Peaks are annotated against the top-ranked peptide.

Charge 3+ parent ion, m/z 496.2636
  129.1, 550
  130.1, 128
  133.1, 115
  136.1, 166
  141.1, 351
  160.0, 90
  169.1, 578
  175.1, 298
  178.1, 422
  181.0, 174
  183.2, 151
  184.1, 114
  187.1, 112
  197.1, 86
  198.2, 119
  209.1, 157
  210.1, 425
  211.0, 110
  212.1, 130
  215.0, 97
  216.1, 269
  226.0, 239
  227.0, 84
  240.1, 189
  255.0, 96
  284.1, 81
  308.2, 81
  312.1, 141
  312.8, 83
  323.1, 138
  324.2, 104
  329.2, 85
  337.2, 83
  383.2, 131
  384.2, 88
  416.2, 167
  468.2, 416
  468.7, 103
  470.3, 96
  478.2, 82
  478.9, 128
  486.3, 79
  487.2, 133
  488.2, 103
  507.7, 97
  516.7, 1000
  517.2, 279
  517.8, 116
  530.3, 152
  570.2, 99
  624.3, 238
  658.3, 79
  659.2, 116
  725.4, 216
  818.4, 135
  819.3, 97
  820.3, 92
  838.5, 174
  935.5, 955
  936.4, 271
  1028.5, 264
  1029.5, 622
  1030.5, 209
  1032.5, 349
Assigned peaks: {"y1": 175.1, "b2": 216.1, "y3-NH3": 312.1, "y6 2+ or y9 3+": 312.8, "y3": 329.2, "y4": 416.2, "y9 2+": 468.2, "y5-NH3": 470.3, "y5": 487.2, "y10 2+": 516.7, "y6": 624.3, "y7": 725.4, "y8": 838.5, "y9": 935.5, "y9 isotope": 936.4, "y10": 1032.5}
Assignment: SQPAAPPLTHASGPR (very strong)
Modifications: none
Elemental formula: C64H103N21O20
Calculated mass: 1485.7688 Da
Error: +0.1 ppm
Matched intensity: 37%
Backbone bonds with an ion: 10 of 14
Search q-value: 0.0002
Observed mass: 1485.769 Da

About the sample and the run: Protein cleavage by trypsin. Tandem mass spectra were obtained by HCD. Low-resolution MS/MS; allow 0.5 m/z on fragment masses.